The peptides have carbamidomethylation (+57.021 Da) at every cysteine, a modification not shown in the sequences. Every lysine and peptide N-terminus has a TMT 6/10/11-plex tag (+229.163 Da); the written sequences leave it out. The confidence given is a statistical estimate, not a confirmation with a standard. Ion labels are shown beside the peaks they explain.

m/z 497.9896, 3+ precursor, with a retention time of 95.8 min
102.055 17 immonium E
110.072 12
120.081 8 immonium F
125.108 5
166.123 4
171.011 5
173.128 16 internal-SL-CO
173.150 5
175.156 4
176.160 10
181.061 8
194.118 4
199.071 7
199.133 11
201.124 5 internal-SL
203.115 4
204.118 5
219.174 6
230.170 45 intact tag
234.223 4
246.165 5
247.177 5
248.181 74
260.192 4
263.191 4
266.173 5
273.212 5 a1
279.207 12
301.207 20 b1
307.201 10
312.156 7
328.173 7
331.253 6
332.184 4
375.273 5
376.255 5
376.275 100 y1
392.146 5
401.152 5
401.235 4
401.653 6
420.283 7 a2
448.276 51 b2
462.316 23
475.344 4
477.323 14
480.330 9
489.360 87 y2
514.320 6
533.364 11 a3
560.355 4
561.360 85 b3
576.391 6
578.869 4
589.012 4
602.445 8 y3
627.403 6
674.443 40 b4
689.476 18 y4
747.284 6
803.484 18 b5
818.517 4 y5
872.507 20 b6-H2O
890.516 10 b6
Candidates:
- AFLLESLLK	very high, 99%
Precursor mass error: -0.6 ppm
Matched intensity: 62%
Backbone bonds with an ion: 8 of 8
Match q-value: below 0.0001
Protein: Chromosome alignment-maintaining phosphoprotein 1 (Champ1, Q8K327)
Order not fixed by the main ion series: none

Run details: Organism: Mus musculus. Peptides were produced with trypsin as the protease. Acquisition: HCD on Q Exactive Plus.